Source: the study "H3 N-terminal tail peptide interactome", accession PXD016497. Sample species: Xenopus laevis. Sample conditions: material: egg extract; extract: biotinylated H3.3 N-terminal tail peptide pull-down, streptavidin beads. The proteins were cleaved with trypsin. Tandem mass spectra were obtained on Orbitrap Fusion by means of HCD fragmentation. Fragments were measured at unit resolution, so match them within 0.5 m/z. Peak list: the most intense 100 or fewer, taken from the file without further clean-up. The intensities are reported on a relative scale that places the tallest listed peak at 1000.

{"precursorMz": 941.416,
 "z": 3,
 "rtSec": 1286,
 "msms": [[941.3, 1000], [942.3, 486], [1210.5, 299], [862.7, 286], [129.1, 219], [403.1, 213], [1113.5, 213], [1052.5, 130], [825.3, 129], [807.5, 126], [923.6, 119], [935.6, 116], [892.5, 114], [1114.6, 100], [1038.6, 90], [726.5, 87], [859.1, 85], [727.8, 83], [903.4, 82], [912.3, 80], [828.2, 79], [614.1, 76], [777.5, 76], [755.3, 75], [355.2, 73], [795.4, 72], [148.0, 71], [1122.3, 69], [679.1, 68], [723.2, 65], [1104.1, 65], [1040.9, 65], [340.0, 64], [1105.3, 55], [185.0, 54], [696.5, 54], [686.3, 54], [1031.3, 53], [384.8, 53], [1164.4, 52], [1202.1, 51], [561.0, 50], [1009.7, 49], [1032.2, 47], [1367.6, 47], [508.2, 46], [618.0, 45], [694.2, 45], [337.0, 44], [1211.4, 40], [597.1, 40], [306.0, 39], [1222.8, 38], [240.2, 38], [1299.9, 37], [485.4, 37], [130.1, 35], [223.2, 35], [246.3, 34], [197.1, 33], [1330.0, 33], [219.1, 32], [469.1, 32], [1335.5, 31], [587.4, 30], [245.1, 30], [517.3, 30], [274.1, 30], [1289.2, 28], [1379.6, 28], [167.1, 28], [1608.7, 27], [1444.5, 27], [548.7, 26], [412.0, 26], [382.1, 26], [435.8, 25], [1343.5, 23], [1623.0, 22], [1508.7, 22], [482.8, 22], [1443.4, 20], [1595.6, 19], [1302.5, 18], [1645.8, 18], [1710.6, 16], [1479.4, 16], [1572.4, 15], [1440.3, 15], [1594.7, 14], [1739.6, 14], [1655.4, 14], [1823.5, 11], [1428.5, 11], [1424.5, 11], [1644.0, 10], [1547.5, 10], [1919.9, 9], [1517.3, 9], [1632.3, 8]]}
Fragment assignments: 148.0 -> y1, 197.1 -> a2, 219.1 -> y2, 306.0 -> y3, 340.0 -> b3, 403.1 -> y4, 469.1 -> b4, 517.3 -> y5, 597.1 -> b5, 618.0 -> y6, 694.2 -> b6, 723.2 -> y13 2+, 807.5 -> b21 3+, 892.5 -> b24 3+, 935.6 -> p-H2O 3+, 1052.5 -> b18 2+, 1113.5 -> y10, 1114.6 -> y10 isotope, 1122.3 -> b10, 1210.5 -> b21 2+, 1299.9 -> y23 2+, 1302.5 -> b23 2+, 1343.5 -> y12, 1444.5 -> y13, 1594.7 -> b14
Hits:
- [Gln->pyro-Glu]-QIDEKPANENQKTDDEQHTTNPSAE | 0.99
Monoisotopic mass: 2821.2275 Da
Share of listed intensity explained: 28%
Backbone bonds with an ion: 17 of 24
Order not fixed by the main ion series: Q1-I2, A7-N10, Q11-K12, E16-H18